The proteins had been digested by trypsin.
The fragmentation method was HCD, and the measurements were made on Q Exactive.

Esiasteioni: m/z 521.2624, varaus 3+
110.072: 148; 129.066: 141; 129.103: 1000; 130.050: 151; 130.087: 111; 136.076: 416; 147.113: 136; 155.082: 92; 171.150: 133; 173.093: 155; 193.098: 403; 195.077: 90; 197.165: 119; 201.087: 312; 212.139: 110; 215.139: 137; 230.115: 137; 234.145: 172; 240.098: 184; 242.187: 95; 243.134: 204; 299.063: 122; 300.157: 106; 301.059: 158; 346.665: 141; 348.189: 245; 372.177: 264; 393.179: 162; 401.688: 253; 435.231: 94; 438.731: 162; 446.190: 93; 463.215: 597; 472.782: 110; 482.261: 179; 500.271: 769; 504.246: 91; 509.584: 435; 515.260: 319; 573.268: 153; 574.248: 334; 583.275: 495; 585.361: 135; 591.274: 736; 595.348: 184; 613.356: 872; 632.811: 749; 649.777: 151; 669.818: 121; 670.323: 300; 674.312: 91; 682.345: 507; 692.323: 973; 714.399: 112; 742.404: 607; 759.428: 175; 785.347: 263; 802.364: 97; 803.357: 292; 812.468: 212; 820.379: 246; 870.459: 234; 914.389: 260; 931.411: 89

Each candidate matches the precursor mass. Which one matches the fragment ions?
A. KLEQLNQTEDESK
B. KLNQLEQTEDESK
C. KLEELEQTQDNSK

C
Count of matched b and y ions: 3 for A, 3 for B and 13 for C.

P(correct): 99%
Matched peaks:
y1: 147.11
y2: 234.15
y3: 348.19
y4: 463.22
y5: 591.27
y6: 692.32
y6²⁺: 346.67
y7: 820.38
b2: 242.19
b4: 500.27
b5: 613.36
b6: 742.40
b7: 870.46
y1-H2O: 129.10
y1-NH3: 130.09
y4-NH3: 446.19
y5-H2O: 573.27
y5-NH3: 574.25
y6-H2O: 674.31
y7-H2O: 802.36
y7-NH3: 803.36
y7-H2O²⁺: 401.69
y8-H2O: 931.41
b4-H2O: 482.26
b5-H2O: 595.35
a5: 585.36
precursor-H2O³⁺: 515.26
internal LE-CO: 215.14
internal QT: 230.12
internal LE: 243.13
internal LEE: 372.18